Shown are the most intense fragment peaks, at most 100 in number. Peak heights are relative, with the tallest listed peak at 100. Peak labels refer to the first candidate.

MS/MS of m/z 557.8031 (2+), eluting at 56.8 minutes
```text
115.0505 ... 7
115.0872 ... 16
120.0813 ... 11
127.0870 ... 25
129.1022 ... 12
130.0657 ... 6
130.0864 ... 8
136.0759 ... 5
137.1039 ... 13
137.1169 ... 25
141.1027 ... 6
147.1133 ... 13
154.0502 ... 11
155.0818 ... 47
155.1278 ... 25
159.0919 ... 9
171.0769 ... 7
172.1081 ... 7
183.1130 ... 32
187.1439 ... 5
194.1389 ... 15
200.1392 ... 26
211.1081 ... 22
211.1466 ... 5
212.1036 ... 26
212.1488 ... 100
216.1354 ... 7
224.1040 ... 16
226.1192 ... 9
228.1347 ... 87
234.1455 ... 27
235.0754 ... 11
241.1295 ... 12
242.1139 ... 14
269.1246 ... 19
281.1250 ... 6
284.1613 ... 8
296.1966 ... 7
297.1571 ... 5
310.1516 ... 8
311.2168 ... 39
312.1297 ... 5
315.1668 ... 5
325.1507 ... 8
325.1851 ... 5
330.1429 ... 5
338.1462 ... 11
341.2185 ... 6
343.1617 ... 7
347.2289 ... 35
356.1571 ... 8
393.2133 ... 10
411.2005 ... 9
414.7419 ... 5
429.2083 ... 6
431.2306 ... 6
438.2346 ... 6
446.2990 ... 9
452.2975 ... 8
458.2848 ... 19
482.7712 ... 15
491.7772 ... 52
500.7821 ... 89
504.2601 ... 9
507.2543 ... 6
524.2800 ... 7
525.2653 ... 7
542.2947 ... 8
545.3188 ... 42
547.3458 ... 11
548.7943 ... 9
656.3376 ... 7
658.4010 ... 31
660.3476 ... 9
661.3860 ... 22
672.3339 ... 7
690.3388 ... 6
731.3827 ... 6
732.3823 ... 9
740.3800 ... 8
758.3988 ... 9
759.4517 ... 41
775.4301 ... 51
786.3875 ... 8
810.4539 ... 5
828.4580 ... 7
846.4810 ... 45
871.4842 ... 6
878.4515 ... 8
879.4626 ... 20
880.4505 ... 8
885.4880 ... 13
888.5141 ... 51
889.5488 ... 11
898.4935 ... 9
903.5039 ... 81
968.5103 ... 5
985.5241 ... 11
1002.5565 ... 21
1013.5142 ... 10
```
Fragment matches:
y1 155.1278
y2 212.1488
y3 311.2168
y4 458.2848
y5 545.3188
y6 658.4010
y7 759.4517
y8 846.4810
y9 903.5039
y10^2+ 500.7821
b2 115.0505
b3 212.1036
b4 269.1246
b5 356.1571
y1-H2O 137.1169
y2-H2O 194.1389
y8-H2O^2+ 414.7419
y9-H2O 885.4880
y10-H2O^2+ 491.7772
b5-H2O 338.1462
a4 241.1295
precursor-H2O^2+ 548.7943
GP-CO internal 127.0870
GP internal 155.0818
PGS-H2O internal 224.1040
PGS internal 242.1139
PGST internal 343.1617
F immonium 120.0813
Suggested sequence: GGPGSTLSFVGK(+8.01), probability 99%
Monoisotopic mass: 1113.5910 Da
Precursor mass error: +0.6 ppm
Intensity explained: 49%
Cleavages seen: 10 of 11
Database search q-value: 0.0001
Organism: Homo sapiens
Observed mass: 1113.592 Da
Stretches of unproven order: none

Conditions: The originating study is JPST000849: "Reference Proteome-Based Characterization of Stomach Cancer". Sample from Homo sapiens. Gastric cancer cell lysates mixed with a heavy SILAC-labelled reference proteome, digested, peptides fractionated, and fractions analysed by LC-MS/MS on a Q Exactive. Conditions of this sample: strain: MKN-45; material: cells; health: stomach cancer; fraction: fraction 7. Enzyme used for proteolysis: trypsin. Instrument used: Q Exactive. Fragmentation used: HCD.